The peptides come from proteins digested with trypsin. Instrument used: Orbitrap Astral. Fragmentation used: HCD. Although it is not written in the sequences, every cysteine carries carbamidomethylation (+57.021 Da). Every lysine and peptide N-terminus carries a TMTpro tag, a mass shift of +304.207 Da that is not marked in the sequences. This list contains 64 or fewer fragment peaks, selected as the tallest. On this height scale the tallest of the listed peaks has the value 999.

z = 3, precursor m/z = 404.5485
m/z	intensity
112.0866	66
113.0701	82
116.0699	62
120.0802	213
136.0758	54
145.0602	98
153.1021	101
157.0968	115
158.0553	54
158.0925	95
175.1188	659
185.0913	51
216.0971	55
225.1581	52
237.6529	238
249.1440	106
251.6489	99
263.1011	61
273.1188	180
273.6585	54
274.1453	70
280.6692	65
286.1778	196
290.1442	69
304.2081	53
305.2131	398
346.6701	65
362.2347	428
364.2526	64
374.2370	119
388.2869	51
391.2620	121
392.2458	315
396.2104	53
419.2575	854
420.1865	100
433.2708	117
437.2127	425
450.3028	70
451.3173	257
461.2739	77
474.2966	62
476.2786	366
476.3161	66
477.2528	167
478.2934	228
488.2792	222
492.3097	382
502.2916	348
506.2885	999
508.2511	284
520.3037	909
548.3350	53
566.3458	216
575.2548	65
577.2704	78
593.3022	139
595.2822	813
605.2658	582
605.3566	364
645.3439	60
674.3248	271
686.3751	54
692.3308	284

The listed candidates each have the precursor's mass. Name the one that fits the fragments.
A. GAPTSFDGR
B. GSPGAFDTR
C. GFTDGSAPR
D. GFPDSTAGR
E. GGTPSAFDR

E fits best.

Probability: 0.99
Fragment ions: imm R-NH3 = 112.0866, imm F = 120.0802, int. PS-CO = 157.0968, y1-NH3 = 158.0925, y1 = 175.1188, int. PS = 185.0913, int. FD = 263.1011, y2-NH3 = 273.1188, y2 = 290.1442, cleaved tag = 305.2131, y6 2+ = 346.6701, b1 = 362.2347, a2 = 391.2620, b2 = 419.2575, y3-NH3 = 420.1865, y3 = 437.2127, a3 = 492.3097, b3-H2O = 502.2916, y4 = 508.2511, b3 = 520.3037, y5-H2O = 577.2704, y5 = 595.2822, y6-H2O = 674.3248, b5-H2O = 686.3751, y6 = 692.3308